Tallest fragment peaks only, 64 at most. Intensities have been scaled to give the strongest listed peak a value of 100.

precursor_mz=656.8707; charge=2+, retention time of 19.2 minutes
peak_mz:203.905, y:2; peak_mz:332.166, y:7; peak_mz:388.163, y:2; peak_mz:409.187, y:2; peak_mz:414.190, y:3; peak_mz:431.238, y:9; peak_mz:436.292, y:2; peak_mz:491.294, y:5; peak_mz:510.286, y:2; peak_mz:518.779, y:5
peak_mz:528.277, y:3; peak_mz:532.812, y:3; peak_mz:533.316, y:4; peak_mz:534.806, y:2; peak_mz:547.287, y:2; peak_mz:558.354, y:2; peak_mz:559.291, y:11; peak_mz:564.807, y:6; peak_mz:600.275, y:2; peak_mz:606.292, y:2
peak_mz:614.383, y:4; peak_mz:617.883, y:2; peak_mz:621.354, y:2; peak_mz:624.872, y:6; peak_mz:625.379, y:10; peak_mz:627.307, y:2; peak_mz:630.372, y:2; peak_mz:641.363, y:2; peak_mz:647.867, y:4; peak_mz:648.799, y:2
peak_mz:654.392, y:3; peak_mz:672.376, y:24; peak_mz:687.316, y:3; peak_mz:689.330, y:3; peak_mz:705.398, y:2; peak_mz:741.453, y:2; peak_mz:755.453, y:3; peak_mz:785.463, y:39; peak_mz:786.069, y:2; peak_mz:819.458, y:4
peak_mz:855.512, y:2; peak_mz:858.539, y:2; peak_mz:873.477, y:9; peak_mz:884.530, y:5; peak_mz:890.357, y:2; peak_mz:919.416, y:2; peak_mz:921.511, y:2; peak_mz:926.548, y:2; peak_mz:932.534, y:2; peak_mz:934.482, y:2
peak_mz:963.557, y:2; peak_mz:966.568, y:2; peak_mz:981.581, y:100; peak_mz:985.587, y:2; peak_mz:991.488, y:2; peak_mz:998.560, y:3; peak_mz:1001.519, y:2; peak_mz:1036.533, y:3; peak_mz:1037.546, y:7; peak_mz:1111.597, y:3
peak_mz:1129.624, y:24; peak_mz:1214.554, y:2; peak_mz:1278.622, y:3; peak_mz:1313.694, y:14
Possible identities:
* ALM(ox)PVLLQGQAR - very strong, 99%
Modified residues: oxidation on M3
Chemical formula: C57H101N17O16S
Calculated mass: 1311.7333 Da
Precursor error: -4.9 ppm
Share of listed intensity explained: 59%
From protein: Phosphatidylserine lipase ABHD16A (Abhd16a, Q9Z1Q2)
Location: 232-243
Precursor neutral mass: 1311.727 Da
Residues whose order the peaks leave open: G9-R12
Fragment ions:
peak_mz:203.905, y:2, ann:none; peak_mz:332.166, y:7, ann:b3; peak_mz:388.163, y:2, ann:none; peak_mz:409.187, y:2, ann:none; peak_mz:414.190, y:3, ann:none; peak_mz:431.238, y:9, ann:y4; peak_mz:436.292, y:2, ann:none; peak_mz:491.294, y:5, ann:y9^2; peak_mz:510.286, y:2, ann:none; peak_mz:518.779, y:5, ann:none
peak_mz:528.277, y:3, ann:b5; peak_mz:532.812, y:3, ann:y10-CH4SO^2; peak_mz:533.316, y:4, ann:none; peak_mz:534.806, y:2, ann:none; peak_mz:547.287, y:2, ann:none; peak_mz:558.354, y:2, ann:none; peak_mz:559.291, y:11, ann:y5; peak_mz:564.807, y:6, ann:y10^2; peak_mz:600.275, y:2, ann:none; peak_mz:606.292, y:2, ann:none
peak_mz:614.383, y:4, ann:none; peak_mz:617.883, y:2, ann:none; peak_mz:621.354, y:2, ann:y11^2; peak_mz:624.872, y:6, ann:p-CH4SO^2; peak_mz:625.379, y:10, ann:none; peak_mz:627.307, y:2, ann:none; peak_mz:630.372, y:2, ann:none; peak_mz:641.363, y:2, ann:b6; peak_mz:647.867, y:4, ann:p-H2O^2; peak_mz:648.799, y:2, ann:none
peak_mz:654.392, y:3, ann:none; peak_mz:672.376, y:24, ann:y6; peak_mz:687.316, y:3, ann:none; peak_mz:689.330, y:3, ann:none; peak_mz:705.398, y:2, ann:none; peak_mz:741.453, y:2, ann:none; peak_mz:755.453, y:3, ann:none; peak_mz:785.463, y:39, ann:y7; peak_mz:786.069, y:2, ann:none; peak_mz:819.458, y:4, ann:none
peak_mz:855.512, y:2, ann:none; peak_mz:858.539, y:2, ann:none; peak_mz:873.477, y:9, ann:none; peak_mz:884.530, y:5, ann:y8; peak_mz:890.357, y:2, ann:none; peak_mz:919.416, y:2, ann:none; peak_mz:921.511, y:2, ann:b9-H2O; peak_mz:926.548, y:2, ann:none; peak_mz:932.534, y:2, ann:none; peak_mz:934.482, y:2, ann:none
peak_mz:963.557, y:2, ann:none; peak_mz:966.568, y:2, ann:none; peak_mz:981.581, y:100, ann:y9; peak_mz:985.587, y:2, ann:none; peak_mz:991.488, y:2, ann:none; peak_mz:998.560, y:3, ann:none; peak_mz:1001.519, y:2, ann:none; peak_mz:1036.533, y:3, ann:none; peak_mz:1037.546, y:7, ann:none; peak_mz:1111.597, y:3, ann:y10-NH3
peak_mz:1129.624, y:24, ann:none; peak_mz:1214.554, y:2, ann:none; peak_mz:1278.622, y:3, ann:none; peak_mz:1313.694, y:14, ann:none

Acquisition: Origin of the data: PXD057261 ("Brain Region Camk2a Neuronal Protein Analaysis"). The sample was taken from Mus musculus. Camk2a+ excitatory neurons in mice were labelled in vivo with a cell-type-specific BONCAT tool (mutant PheRS expressed under Camk2a-Cre), brain regions were dissected, and labelled nascent proteins were enriched and analysed by LC-MS. These runs compare cortex from a BONCAT transgenic mouse with a wild-type background control to identify labelled neuronal proteins. Recorded for this sample: extract: BONCAT-labelled protein enrichment (DBCO beads). Cleavage enzyme: trypsin. Mass spectrometer: timsTOF Pro.